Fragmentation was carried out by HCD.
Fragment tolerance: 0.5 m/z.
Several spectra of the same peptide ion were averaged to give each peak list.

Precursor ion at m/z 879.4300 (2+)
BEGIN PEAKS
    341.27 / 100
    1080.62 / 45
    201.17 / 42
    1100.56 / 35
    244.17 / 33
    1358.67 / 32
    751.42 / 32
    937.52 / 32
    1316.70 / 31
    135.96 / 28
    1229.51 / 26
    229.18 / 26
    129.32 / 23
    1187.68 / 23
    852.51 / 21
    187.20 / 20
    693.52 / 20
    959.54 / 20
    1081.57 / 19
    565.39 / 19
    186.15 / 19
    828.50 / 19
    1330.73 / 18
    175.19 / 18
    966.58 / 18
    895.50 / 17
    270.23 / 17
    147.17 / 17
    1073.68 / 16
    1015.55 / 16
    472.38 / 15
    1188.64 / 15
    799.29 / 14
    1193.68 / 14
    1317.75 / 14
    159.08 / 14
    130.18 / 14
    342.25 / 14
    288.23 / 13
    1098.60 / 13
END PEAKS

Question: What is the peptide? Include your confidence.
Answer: DLNVENNMFSGPVPPK, 0.99

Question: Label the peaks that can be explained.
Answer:
  147.17 y(1)
  201.17 a(2)
  229.18 b(2)
  244.17 y(2)
  341.27 y(3)
  799.29 b(7)
  828.50 y(8)
  959.54 y(9)
  1073.68 y(10)
  1187.68 y(11)
  1188.64 y(11) isotope
  1316.70 y(12)
  1317.75 y(12) isotope

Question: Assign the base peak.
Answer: The signal at m/z 341.27 corresponds to y(3), namely the last 3 residues (PPK), charge 1+.

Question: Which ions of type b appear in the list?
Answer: b2 and b7.